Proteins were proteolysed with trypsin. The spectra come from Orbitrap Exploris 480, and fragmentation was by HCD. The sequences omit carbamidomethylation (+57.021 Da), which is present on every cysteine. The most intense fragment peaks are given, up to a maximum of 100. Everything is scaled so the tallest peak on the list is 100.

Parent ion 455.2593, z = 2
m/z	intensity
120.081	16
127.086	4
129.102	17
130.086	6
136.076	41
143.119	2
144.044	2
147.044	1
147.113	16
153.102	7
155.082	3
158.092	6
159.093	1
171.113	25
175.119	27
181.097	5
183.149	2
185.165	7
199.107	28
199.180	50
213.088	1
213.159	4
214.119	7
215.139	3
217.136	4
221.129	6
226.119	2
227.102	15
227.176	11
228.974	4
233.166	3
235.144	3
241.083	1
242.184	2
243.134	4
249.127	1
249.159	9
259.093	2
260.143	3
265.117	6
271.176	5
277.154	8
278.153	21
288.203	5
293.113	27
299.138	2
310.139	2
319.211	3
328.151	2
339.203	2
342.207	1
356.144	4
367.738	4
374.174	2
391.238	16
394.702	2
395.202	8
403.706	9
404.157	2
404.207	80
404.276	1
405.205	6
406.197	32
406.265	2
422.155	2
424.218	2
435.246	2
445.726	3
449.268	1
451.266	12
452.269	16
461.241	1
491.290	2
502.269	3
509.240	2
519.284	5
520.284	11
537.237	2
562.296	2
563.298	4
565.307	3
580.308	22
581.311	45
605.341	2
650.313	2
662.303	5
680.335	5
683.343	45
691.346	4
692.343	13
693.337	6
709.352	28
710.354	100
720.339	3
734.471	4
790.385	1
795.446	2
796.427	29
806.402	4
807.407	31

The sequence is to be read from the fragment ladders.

The precursor at m/z 455.2593, charge 2+, has a neutral mass of 908.504 Da.

Reading from the C-terminal end, the y series starts at water plus a proton (19.018):
y1 147.113: +128.095 = K
y2 278.153: +131.040 = M
y3 391.238: +113.085 = L/I
y4 520.284: +129.046 = E
y5 683.343: +163.059 = Y
y6 796.427: +113.084 = L/I
Subtract the last y ion from the whole peptide (MH+): 113.08 = L/I

b-ion series, N-terminus onward, starting at 1.007 (a proton):
b2 227.176: +226.169 = maybe L/I + L/I
b4 519.284: +292.108 = a gap (could be E + Y, in either order)
From the last b ion to the whole peptide (MH+, less water): 372.22 = a gap, not read here

With a calculated mass of 908.504 Da, ILYELMK is the matched peptide. The ladders do not distinguish L from I.

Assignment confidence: firm
Interpreted peaks:
- y1, 147.11
- y2, 278.15
- y3, 391.24
- y4, 520.28
- y5, 683.34
- y6, 796.43
- b2, 227.18
- b4, 519.28
- y1-H2O, 129.10
- y1-NH3, 130.09
- y2-H2O, 260.14
- y4-H2O, 502.27
- a2, 199.18
- a4, 491.29
- int ELM, 374.17
- int LYE, 406.20
- int YELM, 537.24
- Imm-Y, 136.08